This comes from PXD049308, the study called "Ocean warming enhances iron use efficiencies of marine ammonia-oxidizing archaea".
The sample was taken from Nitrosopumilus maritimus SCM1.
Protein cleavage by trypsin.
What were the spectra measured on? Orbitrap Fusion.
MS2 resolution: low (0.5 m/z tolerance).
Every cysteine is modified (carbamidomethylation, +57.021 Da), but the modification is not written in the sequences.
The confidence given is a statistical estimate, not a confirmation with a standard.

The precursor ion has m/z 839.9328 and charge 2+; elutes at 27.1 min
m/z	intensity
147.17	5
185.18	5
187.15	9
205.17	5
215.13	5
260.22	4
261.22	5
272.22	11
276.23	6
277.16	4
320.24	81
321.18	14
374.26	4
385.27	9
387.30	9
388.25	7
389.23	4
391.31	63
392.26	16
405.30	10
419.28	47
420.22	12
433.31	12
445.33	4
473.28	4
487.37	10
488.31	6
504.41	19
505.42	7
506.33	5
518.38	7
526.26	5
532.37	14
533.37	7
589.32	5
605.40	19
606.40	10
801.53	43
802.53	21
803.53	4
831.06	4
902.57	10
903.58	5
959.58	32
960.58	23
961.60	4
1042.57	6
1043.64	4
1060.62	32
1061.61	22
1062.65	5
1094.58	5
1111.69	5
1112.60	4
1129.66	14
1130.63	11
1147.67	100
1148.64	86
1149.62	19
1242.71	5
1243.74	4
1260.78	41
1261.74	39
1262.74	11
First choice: FGDVISTGTPVSIEEK
How sure: 99%
Also possible: none close
Theoretical neutral mass: 1677.8461 Da | Error: +2.9 ppm | Share of listed intensity explained: 78% | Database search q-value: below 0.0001 | Neutral mass: 1677.851 Da | Order not shown by the fragments: F1-G2, P10-V11
Interpreted peaks: 147.17 y1; 276.23 y2; 405.30 y3; 518.38 y4; 605.40 y5; 801.53 y7; 902.57 y8; 959.58 y9; 1060.62 y10; 1147.67 y11; 1260.78 y12; 205.17 b2; 320.24 b3; 419.28 b4; 532.37 b5; 387.30 y3-H2O; 1042.57 y10-H2O; 1129.66 y11-H2O; 1242.71 y12-H2O; 187.15 b2-H2O; 391.31 a4; 504.41 a5; 831.06 precursor-H2O++; 420.22 b4 iso1; 606.40 y5 iso1; 802.53 y7 iso1; 903.58 y8 iso1; 960.58 y9 iso1; 1061.61 y10 iso1; 1148.64 y11 iso1; 1261.74 y12 iso1